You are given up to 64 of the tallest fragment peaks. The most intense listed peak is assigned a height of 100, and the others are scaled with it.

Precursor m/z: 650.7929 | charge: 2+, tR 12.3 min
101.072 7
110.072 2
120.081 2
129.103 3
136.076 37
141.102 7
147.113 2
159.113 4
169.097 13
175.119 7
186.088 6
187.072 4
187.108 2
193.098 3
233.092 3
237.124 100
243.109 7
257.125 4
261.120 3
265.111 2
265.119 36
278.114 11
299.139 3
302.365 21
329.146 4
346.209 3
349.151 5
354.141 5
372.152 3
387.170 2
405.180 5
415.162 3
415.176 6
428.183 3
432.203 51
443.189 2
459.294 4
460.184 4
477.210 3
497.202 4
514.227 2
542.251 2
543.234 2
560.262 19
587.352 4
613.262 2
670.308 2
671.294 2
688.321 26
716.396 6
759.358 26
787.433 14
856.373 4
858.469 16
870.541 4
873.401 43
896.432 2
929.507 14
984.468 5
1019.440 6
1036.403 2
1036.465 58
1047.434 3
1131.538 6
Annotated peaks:
175.119 y1
432.203 y3
560.262 y4
688.321 y5
759.358 y6
873.401 y7
1036.465 y8
265.119 b2
428.183 b3
613.262 b5
415.176 y3-NH3
542.251 y4-H2O
543.234 y4-NH3
671.294 y5-NH3
856.373 y7-NH3
1019.440 y8-NH3
237.124 a2
186.088 int(NA)
257.125 int(QQ)
278.114 int(YN)
349.151 int(YNA)
477.210 int(YNAQ)
101.072 imm(Q)
136.076 imm(Y)
Sequence: TYYNAQQPC(+57.02)R (prob. 0.99)
Error: +3.6 ppm
Matched intensity: 70%
Bond coverage: 7 of 9
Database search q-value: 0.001
Neutral mass: 1299.571 Da
Apparently also in the isolation window: ADGQAAAEQIQAK/2 at m/z 650.83, with y1 147.113, b2 187.072, y3 346.209, b4 372.152, b5 443.189, y4 459.294, b6 514.227, y5 587.352, y6 716.396, y7 787.433, y8 858.469, y9 929.507

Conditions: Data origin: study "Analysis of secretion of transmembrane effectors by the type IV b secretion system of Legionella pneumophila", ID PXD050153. Species of origin: Legionella pneumophila. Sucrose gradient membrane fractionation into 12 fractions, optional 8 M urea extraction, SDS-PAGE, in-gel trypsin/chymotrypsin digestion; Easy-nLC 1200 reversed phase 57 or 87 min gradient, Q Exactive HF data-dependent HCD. The protease here was trypsin. Method used for fragmentation: HCD.